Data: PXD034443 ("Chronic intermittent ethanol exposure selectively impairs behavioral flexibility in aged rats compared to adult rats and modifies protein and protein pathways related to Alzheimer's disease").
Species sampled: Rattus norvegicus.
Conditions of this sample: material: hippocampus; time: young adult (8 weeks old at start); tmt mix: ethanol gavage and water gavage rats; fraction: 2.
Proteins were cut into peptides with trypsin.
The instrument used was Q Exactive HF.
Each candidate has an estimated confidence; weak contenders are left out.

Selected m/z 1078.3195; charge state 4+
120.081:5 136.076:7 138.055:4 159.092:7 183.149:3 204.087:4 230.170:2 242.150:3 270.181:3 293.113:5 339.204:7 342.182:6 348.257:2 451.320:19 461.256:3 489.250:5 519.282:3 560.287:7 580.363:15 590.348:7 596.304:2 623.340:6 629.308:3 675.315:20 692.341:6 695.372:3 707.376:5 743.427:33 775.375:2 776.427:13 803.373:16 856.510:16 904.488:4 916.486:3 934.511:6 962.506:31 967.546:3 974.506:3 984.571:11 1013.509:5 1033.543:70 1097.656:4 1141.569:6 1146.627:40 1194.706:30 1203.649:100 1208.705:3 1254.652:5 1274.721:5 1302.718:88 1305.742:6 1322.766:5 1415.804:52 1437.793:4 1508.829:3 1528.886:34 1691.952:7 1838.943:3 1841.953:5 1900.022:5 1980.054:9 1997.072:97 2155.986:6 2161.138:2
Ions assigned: 451.320 = y1+ | 580.363 = y2+ | 743.427 = y3+ | 856.510 = y4+ | 984.571 = y5+ | 1097.656 = y6+ | 1194.706 = y7+ | 1322.766 = y8+ | 1437.793 = y9+ | 1508.829 = y10+ | 1900.022 = y13+ | 1997.072 = y14+ | 590.348 = b3+ | 776.427 = b4+ | 962.506 = b5+ | 1033.543 = b6+ | 1146.627 = b7+ | 1203.649 = b8+ | 1302.718 = b9+ | 1415.804 = b10+ | 1528.886 = b11+ | 1691.952 = b12+ | 967.546 = y5-NH3+ | 1305.742 = y8-NH3+ | 1980.054 = y14-NH3+ | 348.257 = a1+ | 934.511 = a5+ | 1274.721 = a9+ | 242.150 = internal IQ | 270.181 = internal LGV | 293.113 = internal YE | 339.204 = internal QPI | 342.182 = internal PPF | 489.250 = internal PPFF | 519.282 = internal LIYE | 560.287 = internal PPFFA | 675.315 = internal PPFFAD | 120.081 = imm(F) | 136.076 = imm(Y) | 159.092 = imm(W)
Ranking:
1. [TMTpro]-AVDWWALGVLIYEMAAGYPPFFADQPIQIYEK[TMTpro] [0.99]
Modifications: a TMTpro tag on the N-terminus and a TMTpro tag on K32 | Monoisotopic mass: 4309.2459 Da | Share of listed intensity explained: 88% | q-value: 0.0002 | Measured neutral mass: 4309.249 Da | Order not fixed by the main ion series: A1-D3, E13-Y18, P20-F22